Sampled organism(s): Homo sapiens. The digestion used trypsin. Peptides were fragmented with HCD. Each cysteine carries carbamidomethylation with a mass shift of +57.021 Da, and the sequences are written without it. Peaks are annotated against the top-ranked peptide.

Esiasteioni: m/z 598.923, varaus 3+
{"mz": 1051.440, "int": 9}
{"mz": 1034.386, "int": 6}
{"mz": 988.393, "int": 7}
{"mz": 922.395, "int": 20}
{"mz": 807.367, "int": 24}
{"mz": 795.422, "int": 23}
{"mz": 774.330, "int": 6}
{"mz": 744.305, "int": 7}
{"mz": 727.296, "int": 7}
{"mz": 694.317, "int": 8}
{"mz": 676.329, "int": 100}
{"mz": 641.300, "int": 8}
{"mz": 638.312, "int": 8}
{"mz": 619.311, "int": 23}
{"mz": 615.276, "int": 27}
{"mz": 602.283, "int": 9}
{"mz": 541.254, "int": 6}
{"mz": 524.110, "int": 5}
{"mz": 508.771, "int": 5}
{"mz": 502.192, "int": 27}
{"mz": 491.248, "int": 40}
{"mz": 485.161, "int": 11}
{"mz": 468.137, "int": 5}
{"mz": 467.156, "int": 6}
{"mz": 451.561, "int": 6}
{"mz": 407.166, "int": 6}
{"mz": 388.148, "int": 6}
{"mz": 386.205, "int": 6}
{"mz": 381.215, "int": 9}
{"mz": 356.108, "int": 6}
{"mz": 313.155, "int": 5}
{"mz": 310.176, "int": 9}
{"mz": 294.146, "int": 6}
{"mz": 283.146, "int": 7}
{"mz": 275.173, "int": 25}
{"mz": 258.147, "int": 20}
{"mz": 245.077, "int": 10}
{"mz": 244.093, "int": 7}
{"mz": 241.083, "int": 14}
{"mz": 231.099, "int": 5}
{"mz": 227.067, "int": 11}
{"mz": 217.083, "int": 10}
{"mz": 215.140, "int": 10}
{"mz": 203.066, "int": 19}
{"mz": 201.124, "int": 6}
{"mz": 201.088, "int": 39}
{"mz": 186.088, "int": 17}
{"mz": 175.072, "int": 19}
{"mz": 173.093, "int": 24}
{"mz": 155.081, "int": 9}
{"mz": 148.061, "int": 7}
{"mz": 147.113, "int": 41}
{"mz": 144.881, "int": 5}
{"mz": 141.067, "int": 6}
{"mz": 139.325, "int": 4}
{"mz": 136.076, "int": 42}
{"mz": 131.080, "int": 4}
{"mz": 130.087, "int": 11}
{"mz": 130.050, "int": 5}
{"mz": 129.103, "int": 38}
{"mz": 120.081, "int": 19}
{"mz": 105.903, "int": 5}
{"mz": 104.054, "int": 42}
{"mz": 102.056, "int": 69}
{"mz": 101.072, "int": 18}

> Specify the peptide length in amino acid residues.
Number of residues: 16.

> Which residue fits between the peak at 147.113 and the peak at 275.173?
A residue mass of 128.059, that of glutamine (Q), matches the observed gap of 128.060.

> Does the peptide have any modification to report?
Yes, this peptide carries deamidation on N1.

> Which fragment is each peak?
m/z 147.113: y_1
m/z 275.173: y_2
m/z 491.248: y_4
m/z 619.311: y_5
m/z 676.329: y_6
m/z 807.367: y_7
m/z 922.395: y_8
m/z 1051.440: y_9
m/z 203.066: b_2
m/z 388.148: b_4
m/z 502.192: b_5
m/z 615.276: b_6
m/z 988.393: b_9
m/z 129.103: y_1-H2O
m/z 130.087: y_1-NH3
m/z 258.147: y_2-NH3
m/z 386.205: y_3-H2O
m/z 602.283: y_5-NH3
m/z 485.161: b_5-NH3
m/z 727.296: b_7-NH3
m/z 175.072: a_2
m/z 186.088: int. GQ
m/z 217.083: int. SE
m/z 227.067: int. ED-H2O
m/z 245.077: int. ED
m/z 101.072: Imm-Q
m/z 102.056: Imm-E
m/z 104.054: Imm-M

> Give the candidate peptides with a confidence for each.
1) N[Deamidated]SGQNLEEDMGQSEQK [good, 95%]

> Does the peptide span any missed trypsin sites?
No.

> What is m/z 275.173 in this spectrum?
The peak at m/z 275.173 is the ion y_2, which here means the last 2 residues (QK), charge 1+.